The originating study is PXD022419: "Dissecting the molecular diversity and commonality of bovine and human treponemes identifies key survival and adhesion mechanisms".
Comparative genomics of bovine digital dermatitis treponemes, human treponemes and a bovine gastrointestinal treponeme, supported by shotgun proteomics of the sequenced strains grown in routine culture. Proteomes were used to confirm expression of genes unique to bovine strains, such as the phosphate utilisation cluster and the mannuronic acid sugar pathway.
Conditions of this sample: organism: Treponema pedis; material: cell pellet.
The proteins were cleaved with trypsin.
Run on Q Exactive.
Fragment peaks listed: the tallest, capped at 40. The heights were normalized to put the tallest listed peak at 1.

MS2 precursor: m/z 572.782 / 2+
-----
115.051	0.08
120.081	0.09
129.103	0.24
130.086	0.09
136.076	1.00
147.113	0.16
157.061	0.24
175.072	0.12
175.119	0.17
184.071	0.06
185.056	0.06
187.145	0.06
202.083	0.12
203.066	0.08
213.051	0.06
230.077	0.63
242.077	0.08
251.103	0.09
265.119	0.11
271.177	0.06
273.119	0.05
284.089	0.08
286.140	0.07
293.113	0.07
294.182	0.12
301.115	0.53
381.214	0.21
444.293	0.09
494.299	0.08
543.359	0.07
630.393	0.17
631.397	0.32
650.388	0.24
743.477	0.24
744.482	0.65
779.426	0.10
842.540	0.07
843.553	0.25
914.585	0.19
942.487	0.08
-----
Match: SDYEGVLSFK (prob. 99%)
PTMs: none
Formula: C52H77N11O18
Monoisotopic mass: 1143.5448 Da
Matched intensity: 38%
Bond coverage: 7 of 9
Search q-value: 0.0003
Source protein: Lipoprotein (TPE_1998, S5ZPC3)
Protein positions: 374-383
Precursor neutral mass: 1143.549 Da
Stretches of unproven order: S1-D2, G5-V6
Peak annotations: [(120.08, "imm(F)"), (129.10, "y1-18"), (130.09, "y1-17"), (136.08, "imm(Y)"), (147.11, "y1"), (175.07, "a2"), (185.06, "b2-18"), (203.07, "b2"), (286.14, "int. EGV"), (294.18, "y2"), (381.21, "y3"), (494.30, "y4"), (650.39, "y6"), (779.43, "y7"), (942.49, "y8")]